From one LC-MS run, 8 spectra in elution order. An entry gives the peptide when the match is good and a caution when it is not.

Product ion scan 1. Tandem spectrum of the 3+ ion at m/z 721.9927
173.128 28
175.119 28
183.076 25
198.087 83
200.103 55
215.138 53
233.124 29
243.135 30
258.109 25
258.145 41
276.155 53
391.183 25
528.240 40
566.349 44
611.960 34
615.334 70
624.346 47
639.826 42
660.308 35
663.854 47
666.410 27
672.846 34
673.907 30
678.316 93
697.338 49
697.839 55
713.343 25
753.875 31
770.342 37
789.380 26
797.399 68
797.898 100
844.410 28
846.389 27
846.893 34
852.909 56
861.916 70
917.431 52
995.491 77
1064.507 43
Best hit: GSAQESLDTIS(ph)PKNQHDEK - 0.95
Modified residues: phosphorylation on S11
Organism: Mus musculus
What each peak is:
y2	276.155
y3	391.183
y4	528.240
y6	770.342
y8	995.491
y14²⁺	846.389
y2-H2O	258.145
y9-H3PO4	1064.507
y11-H3PO4²⁺	639.826
y12-H3PO4²⁺	697.338
y13-H3PO4²⁺	753.875
y14-H3PO4²⁺	797.399
y15-H3PO4²⁺	861.916
b3-H2O	198.087
y12-H3PO4²⁺ M+1	697.839
y14-H3PO4²⁺ M+1	797.898
y14²⁺ M+1	846.893

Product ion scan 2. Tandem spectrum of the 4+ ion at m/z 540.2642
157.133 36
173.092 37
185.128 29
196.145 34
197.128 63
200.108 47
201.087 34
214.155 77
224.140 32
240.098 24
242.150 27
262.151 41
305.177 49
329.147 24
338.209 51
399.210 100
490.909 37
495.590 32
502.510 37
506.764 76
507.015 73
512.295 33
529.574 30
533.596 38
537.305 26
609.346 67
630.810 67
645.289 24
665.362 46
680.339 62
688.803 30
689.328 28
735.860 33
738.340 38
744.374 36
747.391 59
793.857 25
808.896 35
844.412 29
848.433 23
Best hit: QLLAEQVSSHTTSS(ph)PLHSR - 0.25; alternatively QLLAEQVSS(ph)HTTSSPLHSR - 0.20; alternatively QLLAEQVSSHTTS(ph)SPLHSR - 0.15; alternatively QLLAEQVSSHT(ph)TSSPLHSR - 0.15
Too few site-determining ions to place the modification firmly.
What each peak is, assuming the first:
y2	262.151
y3	399.210
y3²⁺	200.108
y4	512.295
y5	609.346
y5²⁺	305.177
y11²⁺	645.289
y12²⁺	688.803
y13²⁺	738.340
b2	242.150
y14-NH3²⁺	793.857
b2-H2O	224.140
b3-NH3	338.209
b5-H2O	537.305
b6-H2O	665.362
a2	214.155
internal-LA-CO	157.133
internal-AE-CO	173.092
internal-LA	185.128
internal-AE	201.087
internal-AEQ	329.147

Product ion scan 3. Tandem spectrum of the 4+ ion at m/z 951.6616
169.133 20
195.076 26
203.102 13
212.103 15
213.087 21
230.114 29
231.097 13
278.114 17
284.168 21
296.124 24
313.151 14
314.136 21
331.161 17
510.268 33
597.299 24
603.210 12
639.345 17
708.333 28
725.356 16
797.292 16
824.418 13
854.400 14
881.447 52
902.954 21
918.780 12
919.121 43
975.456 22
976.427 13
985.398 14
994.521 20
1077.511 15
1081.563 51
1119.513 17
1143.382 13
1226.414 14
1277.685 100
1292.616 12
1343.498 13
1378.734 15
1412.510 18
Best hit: ETTQPETC(cam)DGHGC(cam)ETVS(ph)PSNSATPVSLGVQSPEHK - 0.55; alternatively ETTQPETC(cam)DGHGC(cam)ETVSPS(ph)NSATPVSLGVQSPEHK - 0.10; alternatively ETTQPETC(cam)DGHGC(cam)ET(ph)VSPSNSATPVSLGVQSPEHK - 0.05; alternatively ETT(ph)QPETC(cam)DGHGC(cam)ETVSPSNSATPVSLGVQSPEHK - 0.05
Too few site-determining ions to place the modification firmly.
What each peak is, assuming the first:
y2	284.168
y4	510.268
y5	597.299
y6	725.356
y7	824.418
y8	881.447
y9	994.521
y10	1081.563
y12	1277.685
y12²⁺	639.345
y13	1378.734
b2	231.097
y6-NH3	708.333
b2-H2O	213.087
b3-H2O	314.136
a2	203.102
internal-TQ-H2O	212.103
internal-TQ	230.114
internal-QSP	313.151
internal-TTQ	331.161
internal-PETC(cam)D	603.210

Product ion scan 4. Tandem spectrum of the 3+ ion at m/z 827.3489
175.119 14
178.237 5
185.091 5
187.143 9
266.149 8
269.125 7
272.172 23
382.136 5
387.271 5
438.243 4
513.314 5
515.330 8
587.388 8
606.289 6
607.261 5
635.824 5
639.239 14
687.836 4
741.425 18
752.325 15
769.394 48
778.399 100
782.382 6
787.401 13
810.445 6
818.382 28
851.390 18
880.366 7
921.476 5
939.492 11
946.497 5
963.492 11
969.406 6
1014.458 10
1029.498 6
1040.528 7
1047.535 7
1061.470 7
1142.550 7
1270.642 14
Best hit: TLKES(ph)DSAEGDETES(ph)PEQLVR - 0.35; alternatively TLKESDS(ph)AEGDETES(ph)PEQLVR - 0.30; alternatively T(ph)LKESDSAEGDETES(ph)PEQLVR - 0.25
Too few site-determining ions to place the modification firmly.
What each peak is, assuming the first:
y1	175.119
y3	387.271
y4	515.330
y6	741.425
y7-H3PO4	810.445
y8-H3PO4	939.492
y9-H3PO4	1040.528
a2	187.143

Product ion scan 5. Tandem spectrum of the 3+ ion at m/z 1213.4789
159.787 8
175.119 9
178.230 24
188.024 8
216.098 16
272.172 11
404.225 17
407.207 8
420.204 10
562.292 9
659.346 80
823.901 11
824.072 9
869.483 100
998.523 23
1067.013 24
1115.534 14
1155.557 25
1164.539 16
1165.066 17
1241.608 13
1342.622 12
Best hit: SQS(ph)ELDDQHDYDSVAS(ph)DEDTDQEPLPSAGATR - 0.20; alternatively SQS(ph)ELDDQHDYDS(ph)VASDEDTDQEPLPSAGATR - 0.20; alternatively SQSELDDQHDYDS(ph)VAS(ph)DEDTDQEPLPSAGATR - 0.15; alternatively SQS(ph)ELDDQHDY(ph)DSVASDEDTDQEPLPSAGATR - 0.05
Too few site-determining ions to place the modification firmly.
What each peak is, assuming the first:
y1	175.119
y4	404.225
y6	562.292
y7	659.346
y9	869.483
y10	998.523
y12	1241.608
b2	216.098

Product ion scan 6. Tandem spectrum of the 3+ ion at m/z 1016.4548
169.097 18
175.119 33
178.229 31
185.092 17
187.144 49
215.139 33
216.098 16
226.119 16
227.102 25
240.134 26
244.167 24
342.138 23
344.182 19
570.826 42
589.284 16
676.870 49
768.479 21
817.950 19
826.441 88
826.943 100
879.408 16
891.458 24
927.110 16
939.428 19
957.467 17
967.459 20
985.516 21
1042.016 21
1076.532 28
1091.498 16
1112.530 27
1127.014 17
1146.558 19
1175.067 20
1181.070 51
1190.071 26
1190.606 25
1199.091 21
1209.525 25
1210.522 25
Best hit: TNS(ph)GISSAS(ph)GGSTEPTTPDSERPAQALLR - 0.45; alternatively TNSGIS(ph)SAS(ph)GGSTEPTTPDSERPAQALLR - 0.05; alternatively TNS(ph)GISS(ph)ASGGSTEPTTPDSERPAQALLR - 0.05; alternatively TNS(ph)GISSASGGS(ph)TEPTTPDSERPAQALLR - 0.05
Too few site-determining ions to place the modification firmly.
What each peak is, assuming the first:
y1	175.119
y7	768.479
y10²⁺	570.826
y12²⁺	676.870
y15²⁺	826.441
y20²⁺	1042.016
b2	216.098
y21-H3PO4²⁺	1076.532
y24-H3PO4²⁺	1199.091
b4-H3PO4	342.138
y15²⁺ M+1	826.943

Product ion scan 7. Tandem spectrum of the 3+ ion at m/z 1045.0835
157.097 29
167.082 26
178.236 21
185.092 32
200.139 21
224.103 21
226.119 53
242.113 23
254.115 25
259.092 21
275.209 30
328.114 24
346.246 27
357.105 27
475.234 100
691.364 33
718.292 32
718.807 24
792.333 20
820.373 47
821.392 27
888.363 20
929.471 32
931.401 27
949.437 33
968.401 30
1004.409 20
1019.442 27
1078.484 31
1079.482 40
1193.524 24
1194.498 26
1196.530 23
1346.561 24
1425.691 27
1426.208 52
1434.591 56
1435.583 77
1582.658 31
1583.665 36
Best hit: EGTQASEGY(ph)FSQSQEEEFAQSEEPC(cam)AK - 0.15; alternatively EGTQAS(ph)EGYFSQSQEEEFAQSEEPC(cam)AK - 0.15; alternatively EGT(ph)QASEGYFSQSQEEEFAQSEEPC(cam)AK - 0.15; alternatively EGTQASEGYFSQSQEEEFAQS(ph)EEPC(cam)AK - 0.05
Too few site-determining ions to place the modification firmly.
What each peak is, assuming the first:
y4	475.234
y9	1019.442
y2-H2O	200.139
y8-NH3	931.401

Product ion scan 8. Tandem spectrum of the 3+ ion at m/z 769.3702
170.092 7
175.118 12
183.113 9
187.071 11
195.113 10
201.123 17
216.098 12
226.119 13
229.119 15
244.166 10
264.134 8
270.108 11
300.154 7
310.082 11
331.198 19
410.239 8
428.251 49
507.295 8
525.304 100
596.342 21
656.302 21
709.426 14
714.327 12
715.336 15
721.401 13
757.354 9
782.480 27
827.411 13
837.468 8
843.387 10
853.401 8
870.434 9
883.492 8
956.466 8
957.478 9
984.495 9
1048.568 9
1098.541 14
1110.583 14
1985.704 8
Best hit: AAS(ph)PPSYTLDLGESQLAPPPSK - 0.90
Modified residues: phosphorylation on S3
Organism: Mus musculus
What each peak is:
y3	331.198
y4	428.251
y5	525.304
y6	596.342
y7	709.426
y11	1110.583
b3	310.082
y4-H2O	410.239
y5-H2O	507.295
b7-H3PO4	656.302
b8-H3PO4	757.354
b9-H3PO4	870.434
b11-H3PO4	1098.541
internal-GE	187.071
internal-PP	195.113
internal-LD-CO	201.123
internal-SQ	216.098
internal-LD	229.119
internal-LGE	300.154

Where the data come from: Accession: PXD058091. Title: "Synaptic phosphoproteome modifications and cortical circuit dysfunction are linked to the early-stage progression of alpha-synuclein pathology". Sample organism: Mus musculus. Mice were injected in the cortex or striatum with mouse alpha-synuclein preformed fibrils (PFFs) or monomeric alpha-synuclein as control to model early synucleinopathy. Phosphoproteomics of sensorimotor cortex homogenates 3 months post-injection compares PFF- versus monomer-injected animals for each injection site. Proteins were cut into peptides with trypsin. Acquisition: HCD on Orbitrap Fusion Lumos.